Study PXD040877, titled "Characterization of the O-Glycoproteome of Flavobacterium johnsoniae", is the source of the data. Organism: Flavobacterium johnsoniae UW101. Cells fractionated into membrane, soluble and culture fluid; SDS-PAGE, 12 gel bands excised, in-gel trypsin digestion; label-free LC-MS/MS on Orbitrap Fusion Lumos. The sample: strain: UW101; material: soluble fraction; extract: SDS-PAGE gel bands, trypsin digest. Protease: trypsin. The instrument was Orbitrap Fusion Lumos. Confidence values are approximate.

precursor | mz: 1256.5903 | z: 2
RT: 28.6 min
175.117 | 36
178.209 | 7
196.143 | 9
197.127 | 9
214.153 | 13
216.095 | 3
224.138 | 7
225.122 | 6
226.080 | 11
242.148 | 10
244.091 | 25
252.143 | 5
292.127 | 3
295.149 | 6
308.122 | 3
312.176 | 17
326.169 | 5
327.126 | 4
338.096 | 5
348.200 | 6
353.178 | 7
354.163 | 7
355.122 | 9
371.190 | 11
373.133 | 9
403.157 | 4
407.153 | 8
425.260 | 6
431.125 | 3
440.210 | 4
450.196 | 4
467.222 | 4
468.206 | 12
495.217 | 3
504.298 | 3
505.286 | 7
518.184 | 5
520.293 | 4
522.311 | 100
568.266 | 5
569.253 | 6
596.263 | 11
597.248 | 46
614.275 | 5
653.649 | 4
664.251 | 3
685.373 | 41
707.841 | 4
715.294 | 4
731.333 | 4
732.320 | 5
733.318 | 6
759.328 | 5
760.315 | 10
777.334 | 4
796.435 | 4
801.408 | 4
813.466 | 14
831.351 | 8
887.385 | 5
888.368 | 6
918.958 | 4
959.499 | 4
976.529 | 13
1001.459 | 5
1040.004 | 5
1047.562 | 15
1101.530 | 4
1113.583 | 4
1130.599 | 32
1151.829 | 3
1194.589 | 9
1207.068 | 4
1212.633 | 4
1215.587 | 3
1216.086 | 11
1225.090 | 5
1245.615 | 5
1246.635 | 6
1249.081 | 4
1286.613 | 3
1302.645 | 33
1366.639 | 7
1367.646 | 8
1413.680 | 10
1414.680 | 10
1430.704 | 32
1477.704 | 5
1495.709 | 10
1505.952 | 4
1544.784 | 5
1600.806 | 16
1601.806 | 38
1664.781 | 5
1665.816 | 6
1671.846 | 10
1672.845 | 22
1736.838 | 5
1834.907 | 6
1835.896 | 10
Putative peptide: QLENEYAGIQGDM[Oxidation]AYKYPIHR
Match probability: 0.99
Monoisotopic mass: 2511.1853 Da; Share of listed intensity explained: 69%; Cleavages seen: 14 of 20; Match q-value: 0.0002; From protein: Aspartate-semialdehyde dehydrogenase (asd, A5FKA9); Species: Flavobacterium johnsoniae
Peak assignments:
175.117 → y1
312.176 → y2
425.260 → y3
522.311 → y4
685.373 → y5
813.466 → y6
976.529 → y7
1047.562 → y8
1194.589 → y9
1366.639 → y11
242.148 → b2
371.190 → b3
614.275 → b5
777.334 → b6
295.149 → y2-NH3
504.298 → y4-H2O
505.286 → y4-NH3
796.435 → y6-NH3
959.499 → y7-NH3
1130.599 → y9-CH4SO
1302.645 → y11-CH4SO
1430.704 → y12-CH4SO
1600.806 → y14-CH4SO
1671.846 → y15-CH4SO
1834.907 → y16-CH4SO
224.138 → b2-H2O
225.122 → b2-NH3
353.178 → b3-H2O
354.163 → b3-NH3
467.222 → b4-H2O
468.206 → b4-NH3
596.263 → b5-H2O
597.248 → b5-NH3
759.328 → b6-H2O
760.315 → b6-NH3
831.351 → b7-NH3
887.385 → b8-H2O
888.368 → b8-NH3
1001.459 → b9-NH3
214.153 → a2
216.095 → int. EN-CO
226.080 → int. EN-H2O
244.091 → int. EN
292.127 → int. YAG
348.200 → int. PIH
355.122 → int. ENE-H2O
373.133 → int. ENE
407.153 → int. NEY
1367.646 → y11 isotope
1835.896 → y16-CH4SO isotope